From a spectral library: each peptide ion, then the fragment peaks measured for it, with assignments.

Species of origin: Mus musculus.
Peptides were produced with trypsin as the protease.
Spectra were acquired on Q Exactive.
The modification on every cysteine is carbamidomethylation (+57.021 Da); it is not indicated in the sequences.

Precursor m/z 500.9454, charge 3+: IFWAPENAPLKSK
[120.08,100] immonium F
[129.10,38] y1-H2O
[130.07,31]
[130.09,19] y1-NH3
[141.10,17] internal AP-CO
[158.10,5]
[159.09,52] immonium W
[169.10,8] internal AP
[171.11,6]
[175.09,18]
[199.11,22] internal PE-CO
[211.15,5] internal PL
[227.10,28] internal PE
[230.13,22] internal WA-CO
[233.17,70] a2
[234.15,18] y2
[241.10,7]
[258.12,8] internal WA
[261.16,10] b2
[286.69,6] y5(2+)
[306.16,7] internal FW-CO
[334.16,6] internal FW
[339.24,16] internal PLK
[341.15,17] internal PEN
[362.24,9] y3
[412.19,6] internal APEN
[492.28,64] y9(2+)
[527.80,17] y10(2+)
[572.38,45] y5
[643.41,6] y6
[757.46,24] y7
[886.50,18] y8
[983.56,40] y9
Confidence: near certain